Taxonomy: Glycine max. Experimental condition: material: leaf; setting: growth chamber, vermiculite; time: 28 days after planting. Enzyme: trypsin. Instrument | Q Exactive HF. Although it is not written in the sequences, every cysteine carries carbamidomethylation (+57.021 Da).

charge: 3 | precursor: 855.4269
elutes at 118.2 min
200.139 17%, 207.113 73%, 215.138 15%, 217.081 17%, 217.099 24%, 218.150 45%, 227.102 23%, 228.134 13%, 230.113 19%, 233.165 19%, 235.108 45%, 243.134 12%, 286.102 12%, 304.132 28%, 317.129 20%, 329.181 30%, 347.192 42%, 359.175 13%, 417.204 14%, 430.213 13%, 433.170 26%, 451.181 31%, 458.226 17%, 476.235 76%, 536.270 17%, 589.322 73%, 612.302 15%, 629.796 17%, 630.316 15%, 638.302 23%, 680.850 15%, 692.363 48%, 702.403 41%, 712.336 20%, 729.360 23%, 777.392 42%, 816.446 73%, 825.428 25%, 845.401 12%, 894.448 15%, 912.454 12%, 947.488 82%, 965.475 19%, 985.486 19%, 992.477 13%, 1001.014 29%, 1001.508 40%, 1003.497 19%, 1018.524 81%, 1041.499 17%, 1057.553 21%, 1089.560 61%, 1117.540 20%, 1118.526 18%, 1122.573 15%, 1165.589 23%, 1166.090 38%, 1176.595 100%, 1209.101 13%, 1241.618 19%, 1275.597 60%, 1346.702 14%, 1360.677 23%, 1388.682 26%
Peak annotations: {"200.14": "y2-H2O", "207.11": "a2", "215.14": "internal EI-CO", "217.08": "internal SE", "217.10": "b2-H2O", "218.15": "y2", "227.10": "internal PE", "228.13": "internal NL", "230.11": "internal SAA", "235.11": "b2", "243.13": "internal EI", "304.13": "b3-H2O", "317.13": "internal AMN", "329.18": "y3-H2O", "347.19": "y3", "359.18": "internal MNL", "430.21": "internal AMNL", "433.17": "b4-H2O", "451.18": "b4", "458.23": "y4-H2O", "476.24": "y4", "589.32": "y5", "612.30": "internal PENTGL", "629.80": "b12-NH3(2+)", "638.30": "b12(2+)", "702.40": "y6", "729.36": "b14-H2O(2+)", "777.39": "b7", "816.45": "y7", "894.45": "y17(2+)", "947.49": "y8", "1001.01": "y19(2+)", "1001.51": "y9-NH3", "1018.52": "y9", "1057.55": "y20(2+)", "1089.56": "y10", "1165.59": "y22(2+)", "1166.09": "y22(2+)+i", "1176.60": "y11", "1209.10": "y23(2+)", "1275.60": "b12", "1346.70": "y13", "1388.68": "b13"}
Peptide matches:
#1 FSSEIGRPENTGLSAAMNLLEEAK: almost certain
Modified residues: none | Theoretical neutral mass: 2563.2588 Da | Explained intensity: 79% | Backbone bonds with an ion: 17 of 23 | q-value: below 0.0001 | Measured neutral mass: 2563.259 Da